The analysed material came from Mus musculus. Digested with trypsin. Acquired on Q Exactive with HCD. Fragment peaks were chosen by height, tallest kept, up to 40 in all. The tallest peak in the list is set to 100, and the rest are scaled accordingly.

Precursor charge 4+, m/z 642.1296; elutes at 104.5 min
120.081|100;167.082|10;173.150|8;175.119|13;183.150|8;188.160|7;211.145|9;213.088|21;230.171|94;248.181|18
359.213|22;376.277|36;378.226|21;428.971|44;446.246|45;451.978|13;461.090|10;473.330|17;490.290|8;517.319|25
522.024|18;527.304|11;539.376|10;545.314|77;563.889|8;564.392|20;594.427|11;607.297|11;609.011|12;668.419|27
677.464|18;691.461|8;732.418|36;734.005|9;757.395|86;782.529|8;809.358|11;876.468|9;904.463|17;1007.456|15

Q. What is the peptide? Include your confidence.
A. (+229.16)-ESVPDFPLS(+79.97)PPK(+229.16)K(+229.16)K(+229.16)
How sure: very strong, 99%

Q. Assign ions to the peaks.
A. 120.081: immonium F, 183.150: internal PL-CO, 211.145: internal PL, 213.088: internal PD, 230.171: intact tag, 359.213: b1, 376.277: y1, 428.971: y5³⁺, 446.246: b2, 517.319: a3, 527.304: b3-H2O, 545.314: b3, 594.427: y4²⁺, 677.464: y6-H3PO4²⁺, 734.005: y7-H3PO4²⁺, 757.395: b5, 782.529: y8-H3PO4²⁺, 876.468: a6, 904.463: b6

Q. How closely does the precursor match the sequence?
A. The m/z calculates to 642.1270, so the error is +4.0 ppm.

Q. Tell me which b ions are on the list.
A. b1, b2, b3, b5 and b6.